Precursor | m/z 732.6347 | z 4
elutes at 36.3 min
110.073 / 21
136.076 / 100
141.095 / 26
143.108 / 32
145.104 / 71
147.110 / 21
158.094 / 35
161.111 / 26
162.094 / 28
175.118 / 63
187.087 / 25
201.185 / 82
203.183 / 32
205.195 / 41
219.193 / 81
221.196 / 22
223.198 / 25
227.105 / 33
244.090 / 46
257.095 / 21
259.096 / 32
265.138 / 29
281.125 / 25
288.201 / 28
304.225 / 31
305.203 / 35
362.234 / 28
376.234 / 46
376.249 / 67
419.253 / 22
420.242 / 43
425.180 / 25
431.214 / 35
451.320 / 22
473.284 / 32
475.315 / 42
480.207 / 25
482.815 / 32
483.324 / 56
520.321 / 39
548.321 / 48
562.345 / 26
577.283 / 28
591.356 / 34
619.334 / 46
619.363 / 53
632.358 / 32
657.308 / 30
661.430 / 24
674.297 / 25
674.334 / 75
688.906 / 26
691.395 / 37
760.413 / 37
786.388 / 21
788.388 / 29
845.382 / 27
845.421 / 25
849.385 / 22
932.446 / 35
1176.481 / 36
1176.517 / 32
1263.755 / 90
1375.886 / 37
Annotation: imm Y at 136.076, y1-NH3 at 158.094, y1 at 175.118, y2 at 288.201, b1 at 420.242, y3-NH3 at 431.214, b3 2+ at 483.324, y4 at 577.283, y5-NH3 at 657.308, y5 at 674.334, y7 at 845.382, y10 at 1176.481, b6 at 1263.755
Peptide matches:
1) [iTRAQ8plex]-DLK[iTRAQ8plex]PSNILYVDESGNPEC[Carbamidomethyl]LR (90%)
PTMs: an iTRAQ 8-plex tag on the N-terminus, an iTRAQ 8-plex tag on K3 and carbamidomethylation on C18 | Elemental formula: C113[13C]14H207N33[15N]2O41S | Precursor mass error: -7.6 ppm | Explained intensity: 27% | Bond coverage: 9 of 19 | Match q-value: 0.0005 | From protein: Ribosomal protein S6 kinase (RPS6KA1, A0ABI8A485) | Neutral mass: 2926.510 Da

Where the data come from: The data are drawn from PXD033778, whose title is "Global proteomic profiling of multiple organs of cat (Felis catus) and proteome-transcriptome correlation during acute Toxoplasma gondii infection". The sample comes from Felis catus. Conditions of this sample: time: 7 days post-infection. Proteolytic enzyme: trypsin. The measurements were made on TripleTOF 5600.